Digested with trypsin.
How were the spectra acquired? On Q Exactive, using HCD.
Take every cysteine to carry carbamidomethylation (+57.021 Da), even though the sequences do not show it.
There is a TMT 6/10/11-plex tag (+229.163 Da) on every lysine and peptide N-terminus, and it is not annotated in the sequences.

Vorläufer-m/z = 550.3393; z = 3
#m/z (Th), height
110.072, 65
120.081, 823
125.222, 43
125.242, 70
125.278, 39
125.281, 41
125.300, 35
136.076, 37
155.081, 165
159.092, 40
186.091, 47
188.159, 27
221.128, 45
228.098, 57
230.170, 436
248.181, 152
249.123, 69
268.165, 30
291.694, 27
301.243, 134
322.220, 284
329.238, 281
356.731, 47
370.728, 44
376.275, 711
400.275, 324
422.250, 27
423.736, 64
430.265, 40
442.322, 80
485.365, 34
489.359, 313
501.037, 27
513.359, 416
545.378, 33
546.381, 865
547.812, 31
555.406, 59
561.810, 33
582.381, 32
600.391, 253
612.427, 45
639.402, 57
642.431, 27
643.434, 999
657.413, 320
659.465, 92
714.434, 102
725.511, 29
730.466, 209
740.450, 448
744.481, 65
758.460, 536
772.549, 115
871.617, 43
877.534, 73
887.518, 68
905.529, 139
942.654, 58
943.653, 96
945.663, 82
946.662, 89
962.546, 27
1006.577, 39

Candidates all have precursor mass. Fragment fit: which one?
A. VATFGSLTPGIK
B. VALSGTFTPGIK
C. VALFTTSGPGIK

B, VALSGTFTPGIK.

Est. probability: 0.99
Interpreted peaks:
ion	m/z
F immonium	120.081
int. PG	155.081
int. TF-CO	221.128
whole tag	230.170
int. TF	249.123
int. PGI	268.165
a1	301.243
y4^2	322.220
b1	329.238
y1	376.275
b2	400.275
a3	485.365
y2	489.359
b3	513.359
y3	546.381
b4-H2O	582.381
b4	600.391
b5-H2O	639.402
y4	643.434
b5	657.413
a6	730.466
b6-H2O	740.450
y5	744.481
b6	758.460
a7	877.534
b7-H2O	887.518
b7	905.529
b8	1006.577